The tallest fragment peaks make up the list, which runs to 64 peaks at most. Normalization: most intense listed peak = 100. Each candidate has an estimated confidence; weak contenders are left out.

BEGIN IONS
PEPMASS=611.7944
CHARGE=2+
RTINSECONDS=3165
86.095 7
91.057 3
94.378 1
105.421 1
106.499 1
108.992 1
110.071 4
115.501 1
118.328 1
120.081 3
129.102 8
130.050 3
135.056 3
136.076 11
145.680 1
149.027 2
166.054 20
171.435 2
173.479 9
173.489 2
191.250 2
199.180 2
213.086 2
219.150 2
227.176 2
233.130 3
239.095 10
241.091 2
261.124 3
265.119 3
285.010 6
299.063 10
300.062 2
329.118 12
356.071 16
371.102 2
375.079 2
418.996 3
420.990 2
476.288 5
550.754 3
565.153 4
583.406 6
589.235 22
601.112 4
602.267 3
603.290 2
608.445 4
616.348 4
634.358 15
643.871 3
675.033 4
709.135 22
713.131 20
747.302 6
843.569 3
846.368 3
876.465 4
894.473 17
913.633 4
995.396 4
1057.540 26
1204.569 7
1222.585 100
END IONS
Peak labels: 166.054 y1 +M[+15.9949] | 329.118 y2 +Y | 589.235 y4 +PY | 747.302 y6 +GT | 846.368 y7 +V | 476.288 b4 | 634.358 b6 +GT | 894.473 b8 +PY | 1057.540 b9 +Y | 265.119 y2-CH4SO | 616.348 b6-H2O | 876.465 b8-H2O | 603.290 parent-NH3(2+) | 1222.585 parent | 120.081 imm F | 136.076 imm Y
Shortlist:
  KTFVGTPYYM[+15.9949], 0.99
Modifications: oxidation on M10
Precursor mass error: +0.2 ppm
Explained intensity: 55%
Backbone bonds with an ion: 5 of 9
Protein's organism: Homo sapiens
Measured neutral mass: 1221.574 Da

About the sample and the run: Derived from Homo sapiens. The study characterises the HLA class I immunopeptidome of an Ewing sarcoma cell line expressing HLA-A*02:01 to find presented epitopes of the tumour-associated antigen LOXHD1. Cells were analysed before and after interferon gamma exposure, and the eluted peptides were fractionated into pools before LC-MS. The experiment did not involve protease digestion of the sample. Data were collected on Orbitrap Fusion.